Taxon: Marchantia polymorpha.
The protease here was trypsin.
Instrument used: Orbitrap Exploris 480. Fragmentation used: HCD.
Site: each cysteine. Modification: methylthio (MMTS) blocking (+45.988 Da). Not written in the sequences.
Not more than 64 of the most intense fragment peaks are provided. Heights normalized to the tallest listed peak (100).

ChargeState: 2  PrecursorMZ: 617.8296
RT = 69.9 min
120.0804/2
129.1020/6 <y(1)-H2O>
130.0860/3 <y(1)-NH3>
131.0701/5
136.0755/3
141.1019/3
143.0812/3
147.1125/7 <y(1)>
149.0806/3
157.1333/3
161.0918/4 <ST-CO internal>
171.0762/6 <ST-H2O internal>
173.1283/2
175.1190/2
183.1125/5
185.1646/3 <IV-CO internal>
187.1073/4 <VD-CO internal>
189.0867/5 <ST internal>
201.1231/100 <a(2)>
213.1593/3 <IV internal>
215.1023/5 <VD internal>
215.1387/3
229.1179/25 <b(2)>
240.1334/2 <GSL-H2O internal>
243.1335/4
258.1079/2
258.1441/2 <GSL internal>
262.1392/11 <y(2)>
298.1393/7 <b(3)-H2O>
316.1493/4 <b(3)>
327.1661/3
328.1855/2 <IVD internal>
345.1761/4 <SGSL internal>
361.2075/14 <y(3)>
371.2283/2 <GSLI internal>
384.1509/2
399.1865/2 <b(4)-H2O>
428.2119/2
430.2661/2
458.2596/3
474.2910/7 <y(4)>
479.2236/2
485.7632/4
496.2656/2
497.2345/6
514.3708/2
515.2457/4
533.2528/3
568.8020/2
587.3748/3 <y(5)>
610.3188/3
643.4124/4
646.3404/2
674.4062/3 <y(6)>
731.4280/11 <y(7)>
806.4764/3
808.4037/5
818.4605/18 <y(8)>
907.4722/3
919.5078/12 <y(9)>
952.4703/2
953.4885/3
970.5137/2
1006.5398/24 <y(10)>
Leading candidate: DLSTSGSLIVDK
Match probability: 99%
Mods: none
Monoisotopic mass: 1233.6452 Da
Precursor mass error: -0.5 ppm
Bonds covered: 10 of 11
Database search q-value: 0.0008
Measured neutral mass: 1233.645 Da
Stretches of unproven order: D1-L2